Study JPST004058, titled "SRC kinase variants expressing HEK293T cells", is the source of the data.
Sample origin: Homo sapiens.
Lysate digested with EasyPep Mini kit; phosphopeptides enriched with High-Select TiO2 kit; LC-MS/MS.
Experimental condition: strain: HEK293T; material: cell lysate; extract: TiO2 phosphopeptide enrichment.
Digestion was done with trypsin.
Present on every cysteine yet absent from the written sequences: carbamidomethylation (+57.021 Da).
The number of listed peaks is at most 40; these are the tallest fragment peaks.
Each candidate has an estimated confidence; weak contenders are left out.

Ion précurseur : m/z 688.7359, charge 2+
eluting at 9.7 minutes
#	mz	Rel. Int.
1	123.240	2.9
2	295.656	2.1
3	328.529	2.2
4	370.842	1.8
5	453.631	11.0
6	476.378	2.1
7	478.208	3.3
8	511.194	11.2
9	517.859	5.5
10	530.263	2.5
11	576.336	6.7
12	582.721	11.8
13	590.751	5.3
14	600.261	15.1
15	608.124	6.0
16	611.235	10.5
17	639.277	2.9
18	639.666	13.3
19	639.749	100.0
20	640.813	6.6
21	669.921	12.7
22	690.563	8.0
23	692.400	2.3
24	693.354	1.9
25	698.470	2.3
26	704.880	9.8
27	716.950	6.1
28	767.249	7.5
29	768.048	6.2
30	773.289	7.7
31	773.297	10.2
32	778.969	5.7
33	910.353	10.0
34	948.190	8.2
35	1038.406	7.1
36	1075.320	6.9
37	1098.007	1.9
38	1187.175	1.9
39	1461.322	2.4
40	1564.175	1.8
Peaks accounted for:
511.194 → y7-NH3^2
530.263 → y4
582.721 → y9-H3PO4^2
611.235 → y10-H3PO4^2
639.749 → precursor-H3PO4^2
773.289 → y5
910.353 → y6
1038.406 → y7
Sequence: GGGS(ph)QHY(ph)PEER
Assignment confidence: almost certain, 99%
Could also be: none found
Chemical formula: C50H75N17O25P2; Matched intensity: 47%; Cleavages seen: 4 of 10; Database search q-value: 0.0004; Source protein: SAFB-like transcription modulator (SLTM, Q9NWH9); Protein positions: 941-951; Species: Homo sapiens